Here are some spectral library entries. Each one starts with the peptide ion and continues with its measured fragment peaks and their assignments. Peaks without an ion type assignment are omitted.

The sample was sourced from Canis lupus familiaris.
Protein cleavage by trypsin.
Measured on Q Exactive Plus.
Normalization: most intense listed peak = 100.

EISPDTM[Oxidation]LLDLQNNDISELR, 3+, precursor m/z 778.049
(175.1189,38) [y1],
(185.0915,6) [int(SP)],
(201.1235,31) [int(IS)],
(213.0870,16) [int(PD)],
(215.1390,74) [a2],
(217.0820,7) [int(DT)],
(229.0932,7) [int(NN)],
(229.1181,18) [int(LD)],
(242.1501,9) [int(LQ)],
(243.1093,5) [int(QN)],
(243.1340,18) [b2],
(249.0904,11) [int(TM[Oxidation])],
(288.2029,58) [y2],
(300.1194,11) [int(SPD)],
(312.1558,29) [b3-H2O],
(314.1344,17) [int(PDT)],
(330.1667,9) [b3],
(342.2036,9) [int(LLD)],
(344.1194,8) [int(NND)],
(362.1740,6) [int(TM[Oxidation]L)],
(364.1176,5) [int(DTM[Oxidation])],
(401.1673,7) [int(SPDT)],
(417.2434,14) [y3],
(461.1705,25) [int(PDTM[Oxidation])],
(489.2370,7) [int(M[Oxidation]LLD)],
(504.2776,75) [y4],
(574.2543,25) [int(PDTM[Oxidation]L)],
(617.3612,70) [y5],
(625.2844,12) [b6-H2O],
(687.3383,13) [int(PDTM[Oxidation]LL)],
(732.3884,45) [y6],
(790.3269,18) [b7],
(839.4081,5) [b8-CH4SO],
(846.4320,49) [y7],
(903.4111,16) [b8],
(960.4741,100) [y8],
(1016.4965,5) [b9],
(1071.5079,39) [y9-NH3],
(1088.5317,33) [y9],
(1131.5286,9) [b10],
(1184.5898,7) [y10-NH3],
(1201.6218,18) [y10],
(1316.6445,33) [y11],
(1412.6960,6) [y12-NH3],
(1542.8101,5) [y13]
Certainty: secure